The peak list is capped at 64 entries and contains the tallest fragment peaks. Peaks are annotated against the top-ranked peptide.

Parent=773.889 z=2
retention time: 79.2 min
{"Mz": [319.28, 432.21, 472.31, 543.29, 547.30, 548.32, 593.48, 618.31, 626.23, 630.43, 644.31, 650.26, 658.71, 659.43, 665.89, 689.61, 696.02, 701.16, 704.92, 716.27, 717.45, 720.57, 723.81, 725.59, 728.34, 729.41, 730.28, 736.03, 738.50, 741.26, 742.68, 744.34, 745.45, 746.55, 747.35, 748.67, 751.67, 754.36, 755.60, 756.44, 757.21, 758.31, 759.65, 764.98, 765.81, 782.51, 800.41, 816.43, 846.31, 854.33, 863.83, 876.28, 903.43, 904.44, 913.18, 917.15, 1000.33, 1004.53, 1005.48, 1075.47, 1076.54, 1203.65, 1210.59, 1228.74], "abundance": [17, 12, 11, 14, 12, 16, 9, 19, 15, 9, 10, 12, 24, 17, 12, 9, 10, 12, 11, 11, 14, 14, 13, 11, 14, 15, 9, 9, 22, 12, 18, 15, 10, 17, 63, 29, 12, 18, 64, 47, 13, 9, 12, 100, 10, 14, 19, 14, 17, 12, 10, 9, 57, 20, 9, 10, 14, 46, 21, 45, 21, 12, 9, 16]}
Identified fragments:
- y3, 319.28
- y4, 432.21
- b4, 472.31
- b5, 543.29
- y5, 547.30
- y6, 618.31
- b6-H2O, 626.23
- b6, 644.31
- y7, 747.35
- precursor-H2O(2+), 764.98
- b8, 800.41
- y8, 846.31
- y9, 903.43
- y9 13C, 904.44
- y10, 1004.53
- y10 13C, 1005.48
- y11, 1075.47
- y11 13C, 1076.54
- y12, 1203.65
- b12-H2O, 1210.59
- b12, 1228.74
Best hit: SE(+14.02)LQATGVEADISGR
Probability: 85%
Formula: C63H107N19O26 | Theoretical neutral mass: 1545.7635 Da | Cleavages seen: 10 of 14 | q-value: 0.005 | Measured neutral mass: 1545.763 Da | Residues whose order the peaks leave open: S1-L3, S13-R15

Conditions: Digestion was done with trypsin. MS instrument: LTQ Orbitrap Velos | fragmentation: CID. Expect fragment mass errors of up to 0.5 m/z.